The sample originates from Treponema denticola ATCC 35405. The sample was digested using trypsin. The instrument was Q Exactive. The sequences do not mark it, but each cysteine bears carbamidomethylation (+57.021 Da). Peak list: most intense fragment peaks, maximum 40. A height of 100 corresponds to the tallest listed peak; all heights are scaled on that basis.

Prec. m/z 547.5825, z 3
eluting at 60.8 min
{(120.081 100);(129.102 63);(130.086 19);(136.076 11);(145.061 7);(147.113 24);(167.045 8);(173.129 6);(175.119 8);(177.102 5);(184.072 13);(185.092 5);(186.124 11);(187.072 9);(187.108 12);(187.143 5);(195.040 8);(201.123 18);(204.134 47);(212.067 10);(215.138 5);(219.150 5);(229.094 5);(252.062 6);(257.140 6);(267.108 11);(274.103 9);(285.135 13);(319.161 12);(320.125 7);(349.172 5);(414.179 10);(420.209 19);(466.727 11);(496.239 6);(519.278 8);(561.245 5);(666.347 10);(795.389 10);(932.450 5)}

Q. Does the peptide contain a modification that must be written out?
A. Modifications to report: none.

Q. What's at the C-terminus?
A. Residue: lysine (K).

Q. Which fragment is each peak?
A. 120.081: immonium F; 129.102: y1-H2O+; 130.086: y1-NH3+; 147.113: y1+; 173.129: VT-CO internal; 186.124: y2-H2O+; 187.072: GE internal; 187.108: y2-NH3+; 201.123: VT internal; 204.134: y2+; 212.067: b2-NH3+; 229.094: b2+; 257.140: FH-CO internal; 267.108: HE internal; 274.103: TDG internal; 285.135: FH internal; 319.161: y3+; 414.179: FHE internal; 420.209: y4+; 466.727: y8++; 519.278: y5+; 561.245: EFFH internal; 666.347: y6+; 795.389: y7+; 932.450: y8+

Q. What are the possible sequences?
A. NNGEFFHEFVTDGK
Match probability: 99%

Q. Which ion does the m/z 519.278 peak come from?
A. The m/z 519.278 peak is y5+, meaning the last 5 residues (VTDGK), charge 1+.

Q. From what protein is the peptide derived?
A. Glycine cleavage system P protein, subunit 1 (gcvP1, Q73M84), residues 371 to 384.